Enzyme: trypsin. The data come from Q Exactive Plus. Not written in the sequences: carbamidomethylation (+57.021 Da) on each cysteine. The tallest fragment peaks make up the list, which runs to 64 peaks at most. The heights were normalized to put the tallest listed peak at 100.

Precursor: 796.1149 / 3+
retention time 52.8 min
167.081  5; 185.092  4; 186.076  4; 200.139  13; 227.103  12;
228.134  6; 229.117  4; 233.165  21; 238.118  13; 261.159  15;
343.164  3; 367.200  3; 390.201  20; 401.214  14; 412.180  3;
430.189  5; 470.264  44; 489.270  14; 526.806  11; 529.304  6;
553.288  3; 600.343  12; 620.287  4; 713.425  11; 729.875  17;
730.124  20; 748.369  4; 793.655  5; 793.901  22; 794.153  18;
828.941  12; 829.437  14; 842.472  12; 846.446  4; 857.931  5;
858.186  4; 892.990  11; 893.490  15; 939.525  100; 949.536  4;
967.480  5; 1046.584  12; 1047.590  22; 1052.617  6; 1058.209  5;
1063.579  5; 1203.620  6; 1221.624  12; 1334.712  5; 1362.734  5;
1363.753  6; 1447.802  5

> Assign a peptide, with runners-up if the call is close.
1. FLEVIKPFCSILPEIAKPER: 99%

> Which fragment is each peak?
y_3 401.21
y_4 529.30
y_5 600.34
y_6 713.43
y_7 842.47
y_8 939.53
y_8 2+ 470.26
y_9 1052.62
y_9 2+ 526.81
y_14 2+ 828.94
y_15 2+ 892.99
y_16 2+ 949.54
y_18 2+ 1063.58
b_2 261.16
b_3 390.20
b_4 489.27
b_10 1221.62
b_11 1334.71
b_12 1447.80
b_10-H2O 1203.62
a_2 233.17
AK internal 200.14
PE internal 227.10
EV internal 229.12
y_14 2+ isotope 829.44
y_15 2+ isotope 893.49

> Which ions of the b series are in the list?
b2, b3, b4, b10, b11 and b12.

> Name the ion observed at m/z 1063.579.
It is y_18 2+ at m/z 1063.579: the last 18 residues (EVIKPFCSILPEIAKPER), charge 2+.

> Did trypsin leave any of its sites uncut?
It has none.

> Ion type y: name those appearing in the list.
y3, y4, y5, y6, y7, y8, y9, y14, y15, y16 and y18.